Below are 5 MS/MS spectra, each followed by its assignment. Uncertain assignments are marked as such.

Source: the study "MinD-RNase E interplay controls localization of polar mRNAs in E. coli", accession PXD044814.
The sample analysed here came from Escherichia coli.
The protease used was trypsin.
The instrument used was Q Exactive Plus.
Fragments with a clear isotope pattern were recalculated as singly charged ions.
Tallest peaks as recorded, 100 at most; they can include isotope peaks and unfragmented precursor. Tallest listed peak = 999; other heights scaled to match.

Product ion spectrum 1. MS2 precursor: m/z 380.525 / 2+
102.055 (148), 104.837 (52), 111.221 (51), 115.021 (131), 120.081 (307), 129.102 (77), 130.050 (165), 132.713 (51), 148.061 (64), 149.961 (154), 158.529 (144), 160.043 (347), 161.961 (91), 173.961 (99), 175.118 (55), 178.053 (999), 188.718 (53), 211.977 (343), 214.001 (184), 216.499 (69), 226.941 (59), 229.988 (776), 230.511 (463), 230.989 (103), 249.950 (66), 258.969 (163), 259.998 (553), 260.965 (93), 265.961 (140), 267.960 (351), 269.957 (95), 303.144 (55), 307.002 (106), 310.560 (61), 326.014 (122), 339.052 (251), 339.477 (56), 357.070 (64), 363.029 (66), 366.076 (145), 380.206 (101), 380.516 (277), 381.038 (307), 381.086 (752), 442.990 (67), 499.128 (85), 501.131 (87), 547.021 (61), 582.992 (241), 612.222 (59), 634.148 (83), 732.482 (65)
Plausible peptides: unidentified

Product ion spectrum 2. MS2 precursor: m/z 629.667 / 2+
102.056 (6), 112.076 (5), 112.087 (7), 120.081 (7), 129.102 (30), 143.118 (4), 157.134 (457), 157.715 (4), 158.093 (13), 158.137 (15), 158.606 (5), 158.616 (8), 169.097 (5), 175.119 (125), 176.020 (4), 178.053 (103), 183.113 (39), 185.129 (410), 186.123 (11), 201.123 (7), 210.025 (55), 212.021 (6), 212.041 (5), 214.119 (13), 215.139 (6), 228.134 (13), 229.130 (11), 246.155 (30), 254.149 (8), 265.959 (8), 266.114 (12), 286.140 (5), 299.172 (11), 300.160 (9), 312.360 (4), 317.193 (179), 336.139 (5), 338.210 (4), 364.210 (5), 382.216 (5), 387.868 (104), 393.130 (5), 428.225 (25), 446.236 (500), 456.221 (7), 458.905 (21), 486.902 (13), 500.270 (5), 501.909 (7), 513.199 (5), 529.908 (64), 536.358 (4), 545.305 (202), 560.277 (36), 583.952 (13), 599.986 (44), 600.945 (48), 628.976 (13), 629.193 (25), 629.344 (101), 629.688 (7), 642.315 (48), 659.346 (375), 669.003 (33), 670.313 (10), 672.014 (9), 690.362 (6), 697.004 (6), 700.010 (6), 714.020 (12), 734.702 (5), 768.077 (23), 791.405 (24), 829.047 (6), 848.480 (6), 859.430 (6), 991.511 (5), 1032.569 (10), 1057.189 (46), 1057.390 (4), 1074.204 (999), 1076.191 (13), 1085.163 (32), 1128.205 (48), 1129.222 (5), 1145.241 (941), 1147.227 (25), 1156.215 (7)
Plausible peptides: unidentified

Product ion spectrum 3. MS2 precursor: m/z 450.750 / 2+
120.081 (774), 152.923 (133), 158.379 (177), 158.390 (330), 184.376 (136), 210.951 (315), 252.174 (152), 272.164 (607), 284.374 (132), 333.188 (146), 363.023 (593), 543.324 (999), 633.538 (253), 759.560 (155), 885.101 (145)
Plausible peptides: {"[-17.0265]-QVFPLTGR": 0.30}
Annotated peaks:
imm(F)	120.081
y5++	272.164
y3	333.188
y5	543.324

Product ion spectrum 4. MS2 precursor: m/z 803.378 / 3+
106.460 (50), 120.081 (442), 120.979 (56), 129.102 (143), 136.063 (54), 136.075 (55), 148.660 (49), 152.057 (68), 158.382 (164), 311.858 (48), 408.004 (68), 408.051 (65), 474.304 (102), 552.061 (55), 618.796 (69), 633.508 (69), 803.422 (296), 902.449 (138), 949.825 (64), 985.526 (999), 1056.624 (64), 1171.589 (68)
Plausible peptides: {"EKPDYDDNLFGEPDEGIVISR": 0.60}
Annotated peaks:
imm(F)	120.081
imm(Y)	136.075
y4	474.304
y9	985.526
y11	1171.589

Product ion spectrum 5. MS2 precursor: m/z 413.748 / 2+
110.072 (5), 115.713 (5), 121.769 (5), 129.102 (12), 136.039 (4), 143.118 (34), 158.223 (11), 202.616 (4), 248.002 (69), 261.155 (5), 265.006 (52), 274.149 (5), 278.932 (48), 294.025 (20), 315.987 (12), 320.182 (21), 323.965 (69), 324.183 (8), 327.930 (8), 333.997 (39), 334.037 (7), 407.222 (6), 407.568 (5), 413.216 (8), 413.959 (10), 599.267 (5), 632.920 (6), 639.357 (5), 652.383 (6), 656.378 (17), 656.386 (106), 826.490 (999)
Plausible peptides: no reliable match